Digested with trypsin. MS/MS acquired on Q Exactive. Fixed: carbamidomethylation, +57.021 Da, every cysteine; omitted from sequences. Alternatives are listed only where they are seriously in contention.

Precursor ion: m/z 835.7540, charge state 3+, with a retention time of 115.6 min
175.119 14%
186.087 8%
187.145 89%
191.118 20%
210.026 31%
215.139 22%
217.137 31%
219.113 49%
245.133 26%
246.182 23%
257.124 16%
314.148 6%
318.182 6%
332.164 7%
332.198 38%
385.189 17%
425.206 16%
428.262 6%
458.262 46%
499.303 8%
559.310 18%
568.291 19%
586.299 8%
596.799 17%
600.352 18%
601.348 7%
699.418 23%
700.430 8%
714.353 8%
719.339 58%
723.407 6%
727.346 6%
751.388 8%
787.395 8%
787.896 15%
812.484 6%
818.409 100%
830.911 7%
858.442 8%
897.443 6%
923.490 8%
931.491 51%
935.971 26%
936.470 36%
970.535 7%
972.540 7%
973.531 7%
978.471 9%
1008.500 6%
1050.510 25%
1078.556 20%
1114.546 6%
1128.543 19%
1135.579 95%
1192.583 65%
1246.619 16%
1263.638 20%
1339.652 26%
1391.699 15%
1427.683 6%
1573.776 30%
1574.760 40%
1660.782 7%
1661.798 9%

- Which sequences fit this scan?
  LMSAIDNLGAQGAQGFIVCTPDVK
Probability correct: 0.99
Also possible: n/a

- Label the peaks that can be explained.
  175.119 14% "none"
186.087 8% "QG internal"
187.145 89% "none"
191.118 20% "none"
210.026 31% "none"
215.139 22% "none"
217.137 31% "a2"
219.113 49% "none"
245.133 26% "b2"
246.182 23% "y2"
257.124 16% "GAQ internal"
314.148 6% "b3-H2O"
318.182 6% "GFI internal"
332.164 7% "b3"
332.198 38% "none"
385.189 17% "b4-H2O"
425.206 16% "none"
428.262 6% "none"
458.262 46% "y4"
499.303 8% "none"
559.310 18% "y5"
568.291 19% "y10++"
586.299 8% "none"
596.799 17% "none"
600.352 18% "none"
601.348 7% "none"
699.418 23% "none"
700.430 8% "none"
714.353 8% "none"
719.339 58% "y6"
723.407 6% "none"
727.346 6% "b7-H2O"
751.388 8% "y14-H2O++"
787.395 8% "y15-NH3++"
787.896 15% "y15-NH3++ isotope"
812.484 6% "none"
818.409 100% "y7"
830.911 7% "none"
858.442 8% "b8"
897.443 6% "b9-H2O"
923.490 8% "none"
931.491 51% "y8"
935.971 26% "none"
936.470 36% "none"
970.535 7% "none"
972.540 7% "none"
973.531 7% "none"
978.471 9% "none"
1008.500 6% "none"
1050.510 25% "none"
1078.556 20% "y9"
1114.546 6% "b11"
1128.543 19% "none"
1135.579 95% "y10"
1192.583 65% "none"
1246.619 16% "y11-NH3"
1263.638 20% "y11"
1339.652 26% "none"
1391.699 15% "y13"
1427.683 6% "b15"
1573.776 30% "y15-NH3"
1574.760 40% "b16"
1660.782 7% "none"
1661.798 9% "none"

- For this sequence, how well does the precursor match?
  Taking 835.7541 as the calculated m/z, the error equals -0.1 ppm.

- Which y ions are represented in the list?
  y2, y4, y5, y6, y7, y8, y9, y10, y11 and y13.

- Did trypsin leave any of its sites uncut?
  The peptide contains none.

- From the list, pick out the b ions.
  b2, b3, b8, b11, b15 and b16.